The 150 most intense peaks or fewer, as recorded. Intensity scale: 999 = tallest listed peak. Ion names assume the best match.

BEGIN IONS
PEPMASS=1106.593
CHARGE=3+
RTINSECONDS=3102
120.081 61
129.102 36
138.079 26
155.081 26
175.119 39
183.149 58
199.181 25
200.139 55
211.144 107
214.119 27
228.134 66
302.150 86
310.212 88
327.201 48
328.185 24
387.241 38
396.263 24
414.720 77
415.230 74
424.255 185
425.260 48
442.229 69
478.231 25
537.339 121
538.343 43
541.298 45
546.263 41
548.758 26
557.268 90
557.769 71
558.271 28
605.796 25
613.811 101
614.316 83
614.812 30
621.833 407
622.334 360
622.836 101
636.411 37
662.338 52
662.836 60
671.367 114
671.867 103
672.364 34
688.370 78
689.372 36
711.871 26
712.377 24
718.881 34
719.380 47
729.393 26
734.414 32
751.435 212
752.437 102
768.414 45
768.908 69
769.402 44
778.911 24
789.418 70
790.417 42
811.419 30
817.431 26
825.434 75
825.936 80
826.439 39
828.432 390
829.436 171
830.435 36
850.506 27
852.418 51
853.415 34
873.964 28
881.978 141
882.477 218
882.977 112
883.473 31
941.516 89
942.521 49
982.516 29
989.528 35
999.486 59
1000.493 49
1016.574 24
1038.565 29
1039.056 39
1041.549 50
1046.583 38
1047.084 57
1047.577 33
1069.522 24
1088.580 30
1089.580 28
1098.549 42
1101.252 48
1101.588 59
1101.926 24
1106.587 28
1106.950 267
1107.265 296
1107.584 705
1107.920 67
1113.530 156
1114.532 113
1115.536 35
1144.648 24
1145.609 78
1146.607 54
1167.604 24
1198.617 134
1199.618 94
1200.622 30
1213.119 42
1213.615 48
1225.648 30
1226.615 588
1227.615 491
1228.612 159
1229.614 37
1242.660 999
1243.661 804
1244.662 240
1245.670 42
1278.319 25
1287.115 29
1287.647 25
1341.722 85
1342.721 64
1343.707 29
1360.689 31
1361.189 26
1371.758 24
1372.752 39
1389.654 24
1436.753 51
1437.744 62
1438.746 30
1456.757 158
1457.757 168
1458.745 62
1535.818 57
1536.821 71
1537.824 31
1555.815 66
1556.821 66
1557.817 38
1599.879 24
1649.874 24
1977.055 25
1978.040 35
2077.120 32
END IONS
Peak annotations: y1 +R = 175.119; y4 +NQE = 546.263; y7 +PGK = 828.432; y7++ = 414.720; y8 +L = 941.516; y9 +F = 1088.580; y10 +G = 1145.609; y11 +P = 1242.660; y11++ = 621.833; y12 +V = 1341.722; y12++ = 671.367; y13 +D = 1456.757; y14 +V = 1555.815; y19++ = 1046.583; b7 = 852.418; b8 +F = 999.486; b9 +N = 1113.530; b9++ = 557.268; b10 +I = 1226.615; b10++ = 613.811; b11++ +P = 662.338; b12 +L = 1436.753; b12++ = 718.881; b13 +V = 1535.818; b13++ = 768.414; b14 +N = 1649.874; b14++ = 825.434; b15++ +L = 881.978; b17 +VD = 1977.055; b18++ +V = 1038.565; b9-NH3++ = 548.758; a10 = 1198.617; p+++ = 1106.587; internal PG = 155.081; internal IP-CO = 183.149; internal NI-CO = 200.139; internal IP = 211.144; internal VN = 214.119; internal NI = 228.134; internal PGF = 302.150; internal PLV = 310.212; internal LVN = 327.201; internal LVD = 328.185; internal LPGK = 396.263; internal PLVN = 424.255; internal NLVD = 442.229; internal PLVNL = 537.339; internal PLVNLV = 636.411; imm. F = 120.081; internal PLVN isotope = 425.260; internal PLVNL isotope = 538.343; b9++ isotope = 557.769; b9++ 2nd isotope = 558.271; b10++ isotope = 614.316; b10++ 2nd isotope = 614.812; y11++ isotope = 622.334; y11++ 2nd isotope = 622.836; b11++ isotope = 662.836; y12++ isotope = 671.867; y12++ 2nd isotope = 672.364; b12++ isotope = 719.380; b14++ isotope = 825.936; b14++ 2nd isotope = 826.439; y7 isotope = 829.436; y7 2nd isotope = 830.435; b7 isotope = 853.415; b15++ isotope = 882.477; b15++ 2nd isotope = 882.977; b15++ 3rd isotope = 883.473; y8 isotope = 942.521; b8 isotope = 1000.493; y19++ isotope = 1047.084; y19++ 2nd isotope = 1047.577; y9 isotope = 1089.580; b9 isotope = 1114.532; b9 2nd isotope = 1115.536; y10 isotope = 1146.607; a10 isotope = 1199.618; a10 2nd isotope = 1200.622; b10 isotope = 1227.615; b10 2nd isotope = 1228.612; b10 3rd isotope = 1229.614; y11 isotope = 1243.661; y11 2nd isotope = 1244.662; y11 3rd isotope = 1245.670; y12 isotope = 1342.721; b12 isotope = 1437.744; b12 2nd isotope = 1438.746; y13 isotope = 1457.757; b13 isotope = 1536.821; b13 2nd isotope = 1537.824; y14 isotope = 1556.821; y14 2nd isotope = 1557.817
Putative IDs:
* FIRFCNAFNIPLVNLVDVPGFLPGKNQER (firm, 99%)
Modified residues: none
Chemical formula: C154H237N41O39S
Calculated monoisotopic mass: 3316.7543 Da
Source protein: Carboxyl transferase (Amuc_0201, B2UM96)
Location: 348-376
Order not fixed by the main ion series: F1-A7, P23-K25, N26-E28

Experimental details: The sample was sourced from Akkermansia muciniphila ATCC BAA-835. Recorded for this sample: strain: MucT (ATCC BAA-835); material: cells; medium: basal medium; treatment: vehicle control; time: 21 h. Proteins were proteolysed with trypsin. Which instrument and fragmentation? Orbitrap Exploris 480 and HCD.